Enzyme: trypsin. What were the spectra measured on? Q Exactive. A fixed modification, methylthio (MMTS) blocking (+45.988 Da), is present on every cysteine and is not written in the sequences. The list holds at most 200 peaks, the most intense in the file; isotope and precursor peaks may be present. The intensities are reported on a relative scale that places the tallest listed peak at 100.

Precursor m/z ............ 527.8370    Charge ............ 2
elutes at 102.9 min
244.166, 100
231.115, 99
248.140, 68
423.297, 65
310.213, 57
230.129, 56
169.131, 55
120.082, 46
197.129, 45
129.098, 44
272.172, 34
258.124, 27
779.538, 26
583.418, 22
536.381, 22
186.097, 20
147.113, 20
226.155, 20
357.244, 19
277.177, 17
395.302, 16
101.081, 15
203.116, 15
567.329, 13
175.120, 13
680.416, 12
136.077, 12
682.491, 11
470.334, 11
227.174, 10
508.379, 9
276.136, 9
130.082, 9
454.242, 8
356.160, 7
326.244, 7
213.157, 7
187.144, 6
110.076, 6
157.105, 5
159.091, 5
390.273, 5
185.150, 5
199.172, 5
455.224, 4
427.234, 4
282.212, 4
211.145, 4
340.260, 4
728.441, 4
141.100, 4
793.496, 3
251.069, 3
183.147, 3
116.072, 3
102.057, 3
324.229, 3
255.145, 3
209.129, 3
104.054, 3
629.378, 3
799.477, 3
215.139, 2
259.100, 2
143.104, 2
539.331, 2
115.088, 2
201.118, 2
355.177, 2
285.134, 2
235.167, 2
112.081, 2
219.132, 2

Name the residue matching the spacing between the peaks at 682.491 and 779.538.
The residue mass of proline (P) is 97.053, which matches the gap of 97.047.

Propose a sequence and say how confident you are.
{"QFPVILLPK": "99%"}

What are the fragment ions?
147.11	y1+
244.17	y2+
470.33	y4+
583.42	y5+
682.49	y6+
779.54	y7+
390.27	y7++
276.14	b2+
226.16	y2-H2O+
258.12	b2-H2O+
355.18	b3-H2O+
356.16	b3-NH3+
454.24	b4-H2O+
455.22	b4-NH3+
567.33	b5-H2O+
680.42	b6-H2O+
793.50	b7-H2O+
248.14	a2+
310.21	int(PVI)
324.23	int(LLP)
326.24	int(VIL)
340.26	int(ILL)
423.30	int(PVIL)
536.38	int(PVILL)
120.08	immonium F

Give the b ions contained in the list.
b2.

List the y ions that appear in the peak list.
y1, y2, y4, y5, y6 and y7.

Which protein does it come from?
Adenosine kinase (KY290_005685, A0ABQ7WEV5), residues 276 to 284.

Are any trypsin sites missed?
No site was missed.